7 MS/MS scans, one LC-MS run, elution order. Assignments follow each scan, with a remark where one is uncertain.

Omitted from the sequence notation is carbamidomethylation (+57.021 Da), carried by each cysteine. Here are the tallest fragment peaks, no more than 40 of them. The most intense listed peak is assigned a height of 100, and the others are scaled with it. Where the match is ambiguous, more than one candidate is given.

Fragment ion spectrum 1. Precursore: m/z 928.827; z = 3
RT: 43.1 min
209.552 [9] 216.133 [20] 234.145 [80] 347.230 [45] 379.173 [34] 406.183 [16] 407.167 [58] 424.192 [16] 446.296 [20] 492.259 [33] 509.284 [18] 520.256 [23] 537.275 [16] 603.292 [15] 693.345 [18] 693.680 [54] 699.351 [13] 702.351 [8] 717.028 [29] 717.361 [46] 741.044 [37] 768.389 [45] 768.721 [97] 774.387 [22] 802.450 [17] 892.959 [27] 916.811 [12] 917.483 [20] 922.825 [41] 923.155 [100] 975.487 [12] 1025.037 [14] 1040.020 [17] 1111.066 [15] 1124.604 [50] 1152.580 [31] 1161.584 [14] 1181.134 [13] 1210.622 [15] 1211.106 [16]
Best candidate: QGTHITVVSHSRPVGHCLEAATVLSK
Match probability: 60%
Not ruled out: -
Precursor neutral mass: 2783.459 Da
Peak assignments:
216.133 → y2-H2O
234.145 → y2
347.230 → y3
406.183 → b4-H2O
407.167 → b4-NH3
424.192 → b4
446.296 → y4
509.284 → a5
520.256 → b5-NH3
537.275 → b5
922.825 → precursor-H2O+++
923.155 → precursor-NH3+++
975.487 → b18-NH3++
1040.020 → b19-NH3++
1111.066 → b21-NH3++
1124.604 → y21++
1161.584 → b22-NH3++
1181.134 → y22++
1210.622 → y11-H2O
1211.106 → b23-NH3++

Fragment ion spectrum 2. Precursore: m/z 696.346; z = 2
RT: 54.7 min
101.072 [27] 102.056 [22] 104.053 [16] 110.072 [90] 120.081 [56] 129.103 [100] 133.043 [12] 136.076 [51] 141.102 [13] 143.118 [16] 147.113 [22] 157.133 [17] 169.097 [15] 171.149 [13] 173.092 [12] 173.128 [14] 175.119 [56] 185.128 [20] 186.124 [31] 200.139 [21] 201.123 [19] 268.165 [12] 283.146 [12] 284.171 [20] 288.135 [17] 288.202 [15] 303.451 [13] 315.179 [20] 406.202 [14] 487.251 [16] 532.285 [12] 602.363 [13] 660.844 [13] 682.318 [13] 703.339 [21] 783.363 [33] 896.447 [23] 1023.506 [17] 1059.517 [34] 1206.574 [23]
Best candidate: GKFYLTFEGSSR
Match probability: 99%
Not ruled out: -
Formula: C64H94N16O19
Theoretical neutral mass: 1390.6881 Da
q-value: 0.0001
Precursor neutral mass: 1390.677 Da
Peak assignments:
102.056 → imm E
120.081 → imm F
136.076 → imm Y
169.097 → b2-NH3
175.119 → y1
186.124 → b2
315.179 → b3-H2O
406.202 → y4
682.318 → y6
783.363 → y7
896.447 → y8
1059.517 → y9
1206.574 → y10

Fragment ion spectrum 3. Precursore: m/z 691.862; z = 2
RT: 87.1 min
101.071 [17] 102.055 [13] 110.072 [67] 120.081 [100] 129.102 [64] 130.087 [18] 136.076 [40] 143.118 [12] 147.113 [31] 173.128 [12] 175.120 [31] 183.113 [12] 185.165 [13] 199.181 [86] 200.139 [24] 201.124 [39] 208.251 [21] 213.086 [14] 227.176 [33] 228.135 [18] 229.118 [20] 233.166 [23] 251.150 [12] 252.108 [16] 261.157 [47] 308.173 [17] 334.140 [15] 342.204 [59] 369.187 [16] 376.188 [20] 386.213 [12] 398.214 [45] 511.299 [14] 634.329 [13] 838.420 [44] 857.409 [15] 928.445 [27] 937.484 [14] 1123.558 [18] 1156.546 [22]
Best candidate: LLDIACWLHNK
Match probability: 99%
Not ruled out: -
Formula: C63H99N17O16S
Theoretical neutral mass: 1381.7176 Da
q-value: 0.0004
Precursor neutral mass: 1381.709 Da
Peak assignments:
110.072 → imm H
129.102 → y1-H2O
130.087 → y1-NH3
147.113 → y1
199.181 → a2
201.124 → LD-CO internal
227.176 → b2
229.118 → LD internal
251.150 → LH internal
252.108 → HN internal
261.157 → y2
342.204 → b3
398.214 → y3
511.299 → y4
857.409 → y6
928.445 → y7
1156.546 → y9

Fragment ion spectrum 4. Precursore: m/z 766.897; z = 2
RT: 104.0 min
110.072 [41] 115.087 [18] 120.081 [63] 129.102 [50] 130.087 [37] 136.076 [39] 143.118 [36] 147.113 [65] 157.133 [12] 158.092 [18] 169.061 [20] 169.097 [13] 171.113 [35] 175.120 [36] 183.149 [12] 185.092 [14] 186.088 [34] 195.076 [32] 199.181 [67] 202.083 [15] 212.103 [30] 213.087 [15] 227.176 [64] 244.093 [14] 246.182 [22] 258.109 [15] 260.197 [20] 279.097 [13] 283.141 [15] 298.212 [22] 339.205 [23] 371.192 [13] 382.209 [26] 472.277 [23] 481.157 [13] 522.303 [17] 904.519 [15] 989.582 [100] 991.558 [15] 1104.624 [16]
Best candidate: GQNEDPGSLLSLFR
Match probability: 90%
Not ruled out: -
Formula: C66H105N19O23
Theoretical neutral mass: 1531.7631 Da
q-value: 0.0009
Precursor neutral mass: 1531.779 Da
Peak assignments:
120.081 → imm F
158.092 → a2
169.061 → b2-NH3
175.120 → y1
186.088 → b2
522.303 → y4
989.582 → y9

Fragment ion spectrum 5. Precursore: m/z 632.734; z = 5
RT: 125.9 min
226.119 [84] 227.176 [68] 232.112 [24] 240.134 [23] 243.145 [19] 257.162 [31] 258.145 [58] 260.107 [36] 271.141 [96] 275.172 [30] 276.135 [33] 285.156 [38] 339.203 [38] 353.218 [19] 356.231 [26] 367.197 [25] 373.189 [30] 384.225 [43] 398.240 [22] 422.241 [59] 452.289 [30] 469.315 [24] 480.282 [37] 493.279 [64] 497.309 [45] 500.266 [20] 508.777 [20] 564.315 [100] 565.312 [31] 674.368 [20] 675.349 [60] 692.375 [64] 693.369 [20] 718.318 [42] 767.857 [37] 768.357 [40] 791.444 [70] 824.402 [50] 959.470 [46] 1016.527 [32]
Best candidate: LLGNVLVCVLAHHFGHDFNPQVQAAFQK
Match probability: 90%
Not ruled out: -
Formula: C145H219N41O37S
Theoretical neutral mass: 3158.6236 Da
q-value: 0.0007
Precursor neutral mass: 3158.634 Da
Peak assignments:
226.119 → PQ internal
227.176 → b2
232.112 → VC-CO internal
257.162 → y2-H2O
258.145 → y2-NH3
260.107 → VC internal
271.141 → GNV internal
275.172 → y2
276.135 → FQ internal
285.156 → LGN internal
373.189 → LVC internal
384.225 → LGNV internal
398.240 → b4
422.241 → y3
469.315 → a5
480.282 → b5-NH3
493.279 → y4
497.309 → b5
500.266 → y9-NH3++
508.777 → y9++
564.315 → y5
675.349 → y6-NH3
692.375 → y6
791.444 → y7

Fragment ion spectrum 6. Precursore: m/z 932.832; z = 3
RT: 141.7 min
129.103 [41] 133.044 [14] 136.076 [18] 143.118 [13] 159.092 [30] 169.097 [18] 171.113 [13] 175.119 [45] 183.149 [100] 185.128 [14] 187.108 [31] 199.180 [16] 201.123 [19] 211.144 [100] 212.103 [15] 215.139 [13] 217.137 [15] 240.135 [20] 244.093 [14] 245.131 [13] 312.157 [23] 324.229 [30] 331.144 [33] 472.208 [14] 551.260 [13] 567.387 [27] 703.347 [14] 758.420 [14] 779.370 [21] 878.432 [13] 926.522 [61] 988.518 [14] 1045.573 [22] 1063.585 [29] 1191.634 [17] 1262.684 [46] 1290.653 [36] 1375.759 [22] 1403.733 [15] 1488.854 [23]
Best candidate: DVPIIIDADGLWLIAQHPALIHGYR
Match probability: 90%
Not ruled out: -
Formula: C131H202N34O34
Theoretical neutral mass: 2795.5123 Da
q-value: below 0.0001
Precursor neutral mass: 2795.474 Da
Peak assignments:
136.076 → imm Y
159.092 → imm W
175.119 → y1
187.108 → a2
244.093 → ADG internal
312.157 → b3
324.229 → PII internal
758.420 → y6
926.522 → y8
1063.585 → y9
1191.634 → y10
1262.684 → y11
1290.653 → b12-H2O
1375.759 → y12
1403.733 → b13-H2O
1488.854 → y13

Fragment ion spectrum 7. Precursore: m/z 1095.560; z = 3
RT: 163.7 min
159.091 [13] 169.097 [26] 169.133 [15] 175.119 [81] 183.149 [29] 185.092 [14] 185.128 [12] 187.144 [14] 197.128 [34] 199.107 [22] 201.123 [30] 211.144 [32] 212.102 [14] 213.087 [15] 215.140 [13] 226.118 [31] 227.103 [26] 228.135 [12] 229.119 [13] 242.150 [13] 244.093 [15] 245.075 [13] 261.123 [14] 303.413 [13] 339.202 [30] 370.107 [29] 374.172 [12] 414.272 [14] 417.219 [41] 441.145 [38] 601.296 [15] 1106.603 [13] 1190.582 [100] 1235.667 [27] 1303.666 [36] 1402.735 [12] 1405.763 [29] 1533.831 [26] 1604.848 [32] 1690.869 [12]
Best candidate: ADDADELIAPGTPIQFDIVLPATEFLDQNR
Match probability: 60%
Not ruled out: -
Precursor neutral mass: 3283.658 Da
Peak assignments:
175.119 → y1
226.118 → APG internal
339.202 → PIQ internal
417.219 → y3
601.296 → PIQFD internal
1190.582 → y10
1303.666 → y11
1402.735 → y12

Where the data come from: The sample was prepared from Felis catus. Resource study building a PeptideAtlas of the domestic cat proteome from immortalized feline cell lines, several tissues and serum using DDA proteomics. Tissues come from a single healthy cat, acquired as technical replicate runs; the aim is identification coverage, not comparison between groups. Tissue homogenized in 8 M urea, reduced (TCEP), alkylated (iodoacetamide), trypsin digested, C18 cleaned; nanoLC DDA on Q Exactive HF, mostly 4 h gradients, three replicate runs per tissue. Sample conditions: material: brain tissue; health: healthy. Proteins were proteolysed with trypsin. Tandem mass spectra were obtained on Q Exactive HF by means of HCD fragmentation.